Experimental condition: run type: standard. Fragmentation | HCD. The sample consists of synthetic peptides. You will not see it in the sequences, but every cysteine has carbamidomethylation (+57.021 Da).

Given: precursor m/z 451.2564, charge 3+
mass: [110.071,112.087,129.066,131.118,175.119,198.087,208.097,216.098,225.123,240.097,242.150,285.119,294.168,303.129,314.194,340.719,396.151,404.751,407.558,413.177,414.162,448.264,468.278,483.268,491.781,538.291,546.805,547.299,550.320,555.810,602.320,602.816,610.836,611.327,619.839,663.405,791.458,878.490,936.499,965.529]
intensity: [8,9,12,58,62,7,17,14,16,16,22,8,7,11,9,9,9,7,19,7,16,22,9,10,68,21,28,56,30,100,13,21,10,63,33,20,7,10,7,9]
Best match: LQQSSQLVHRR [0.99]
Modifications: none
Calculated mass: 1350.7480 Da
Error: -0.5 ppm
Bond coverage: 8 of 10
Order not fixed by the main ion series: L7-V8, H9-R10
Interpreted peaks: 110.071 [imm(H)] | 112.087 [imm(R-NH3)] | 175.119 [y1] | 198.087 [int QS-H2O] | 216.098 [int QS] | 225.123 [b2-NH3] | 242.150 [b2] | 285.119 [int QSS-H2O] | 294.168 [int HR] | 303.129 [int QSS] | 314.194 [y2-NH3] | 340.719 [y5++] | 404.751 [y6++] | 448.264 [y7++] | 468.278 [y3] | 483.268 [y8-NH3++] | 491.781 [y8++] | 546.805 [y9-H2O++] | 547.299 [y9-NH3++] | 550.320 [y4-NH3] | 555.810 [y9++] | 610.836 [y10-H2O++] | 611.327 [y10-NH3++] | 619.839 [y10++] | 663.405 [y5-NH3] | 791.458 [y6-NH3] | 878.490 [y7-NH3] | 965.529 [y8-NH3]